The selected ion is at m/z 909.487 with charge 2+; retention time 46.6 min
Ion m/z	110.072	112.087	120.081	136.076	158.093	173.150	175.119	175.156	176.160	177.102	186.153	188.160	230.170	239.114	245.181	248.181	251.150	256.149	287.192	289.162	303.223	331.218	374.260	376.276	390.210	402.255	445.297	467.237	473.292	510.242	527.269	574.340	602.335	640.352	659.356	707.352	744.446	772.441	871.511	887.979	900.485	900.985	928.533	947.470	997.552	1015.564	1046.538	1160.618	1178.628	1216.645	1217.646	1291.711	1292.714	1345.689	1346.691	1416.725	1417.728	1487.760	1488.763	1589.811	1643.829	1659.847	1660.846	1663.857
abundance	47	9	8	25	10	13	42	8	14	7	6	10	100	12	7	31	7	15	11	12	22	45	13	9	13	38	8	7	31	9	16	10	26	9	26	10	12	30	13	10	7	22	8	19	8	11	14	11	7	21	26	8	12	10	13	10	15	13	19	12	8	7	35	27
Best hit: (+229.16)-TAAEGLVGSYIHTGGR
Confidence: 99%
Not ruled out: none
Mods: a TMT 6/10/11-plex tag on the N-terminus
Formula: C76[13C]4H129N22[15N]O25
Calculated mass: 1816.9635 Da
Matched intensity: 77%
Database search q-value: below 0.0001
Source protein: Elongation factor Ts (tsf, Q31K58)
Protein positions: 56-71
Species: Synechococcus elongatus
Neutral mass: 1816.959 Da
Residues whose order the peaks leave open: none
Peak annotations: 230.170 = cleaved tag, 110.072 = Imm-H, 331.218 = b(1), 175.119 = y(1), 402.255 = b(2), 473.292 = b(3), 772.441 = b(6), 659.356 = b(5), 1217.646 = y(12) 13C, 602.335 = b(4), 136.076 = Imm-Y, 303.223 = a(1), 900.985 = prec-NH3++, 1216.645 = y(12), 1488.763 = y(15) 13C, 947.470 = y(9), 527.269 = y(5), 1417.728 = y(14) 13C, 1046.538 = y(10), 374.260 = a(2), 1346.691 = y(13) 13C, 1487.760 = y(15), 390.210 = y(4), 871.511 = b(7), 1292.714 = b(11) 13C, 239.114 = HT internal, 289.162 = y(3), 744.446 = a(6), 1160.618 = b(10)-H2O, 1015.564 = b(9), 574.340 = a(4), 158.093 = y(1)-NH3, 1345.689 = y(13), 1416.725 = y(14), 112.087 = Imm-R-NH3, 510.242 = y(5)-NH3, 640.352 = y(6), 1291.711 = b(11), 997.552 = b(9)-H2O, 928.533 = b(8), 445.297 = a(3), 900.485 = prec-H2O++, 251.150 = IH internal, 1178.628 = b(10)

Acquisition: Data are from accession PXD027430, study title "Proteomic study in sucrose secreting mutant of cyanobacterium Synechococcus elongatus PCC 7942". The biological material was derived from Synechococcus elongatus PCC 7942 = FACHB-805. Sample conditions: strain: PCC 7942. Peptides were produced with trypsin as the protease. What were the spectra measured on? Q Exactive HF.